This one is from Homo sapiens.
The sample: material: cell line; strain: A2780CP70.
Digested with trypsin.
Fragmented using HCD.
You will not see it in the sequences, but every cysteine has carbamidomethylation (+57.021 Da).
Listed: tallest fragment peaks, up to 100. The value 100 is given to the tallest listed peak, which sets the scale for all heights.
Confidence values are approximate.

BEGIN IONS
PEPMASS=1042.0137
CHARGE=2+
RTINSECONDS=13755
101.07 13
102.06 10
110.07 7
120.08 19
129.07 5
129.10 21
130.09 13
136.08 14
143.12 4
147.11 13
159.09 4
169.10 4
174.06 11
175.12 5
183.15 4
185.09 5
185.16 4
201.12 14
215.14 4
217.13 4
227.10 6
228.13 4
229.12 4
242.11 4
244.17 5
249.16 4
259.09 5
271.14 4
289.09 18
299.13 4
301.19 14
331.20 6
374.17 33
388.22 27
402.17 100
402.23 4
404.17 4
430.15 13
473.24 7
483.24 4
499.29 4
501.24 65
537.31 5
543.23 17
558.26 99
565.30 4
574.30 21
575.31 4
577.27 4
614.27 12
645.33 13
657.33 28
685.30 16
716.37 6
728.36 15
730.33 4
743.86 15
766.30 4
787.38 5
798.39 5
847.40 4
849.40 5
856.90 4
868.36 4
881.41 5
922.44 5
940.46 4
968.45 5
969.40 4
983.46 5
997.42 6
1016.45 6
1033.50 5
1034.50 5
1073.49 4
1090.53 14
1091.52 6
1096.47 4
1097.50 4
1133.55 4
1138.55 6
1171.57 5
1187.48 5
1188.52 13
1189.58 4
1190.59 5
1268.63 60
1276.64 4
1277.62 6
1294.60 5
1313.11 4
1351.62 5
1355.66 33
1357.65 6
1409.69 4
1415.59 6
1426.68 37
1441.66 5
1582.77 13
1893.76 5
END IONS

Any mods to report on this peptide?
Yes. What should be reported: acetylation on the N-terminus.

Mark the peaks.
{"147.11": "y1", "331.20": "y3", "388.22": "y4", "574.30": "y5", "645.33": "y6", "716.37": "y7", "473.24": "y10²⁺", "1171.57": "y12", "1268.63": "y13", "1355.66": "y14", "1426.68": "y15", "1582.77": "y17", "174.06": "b1", "289.09": "b2", "402.17": "b3", "501.24": "b4", "558.26": "b5", "657.33": "b6", "728.36": "b7", "1138.55": "b11", "129.10": "y1-H2O", "130.09": "y1-NH3", "374.17": "a3", "1033.50": "p-NH3²⁺", "185.09": "SP internal", "201.12": "DL-CO internal", "227.10": "PE internal", "228.13": "GVA internal", "229.12": "DL internal", "242.11": "GPS internal", "102.06": "imm(E)", "159.09": "imm(W)"}

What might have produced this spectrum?
[+42.0106]-MDLVGVASPEPGTAAAWGPSK - 99%

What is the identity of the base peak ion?
The peak at m/z 402.17 comes from b3, that is, the first 3 residues (MDL), charge 1+.

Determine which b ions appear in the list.
b1, b2, b3, b4, b5, b6, b7 and b11.

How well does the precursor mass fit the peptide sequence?
Calc. m/z 1042.0119, error +1.8 ppm.

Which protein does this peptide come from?
Serine/threonine-protein kinase RIO3 (RIOK3, O14730), residues 1 to 21.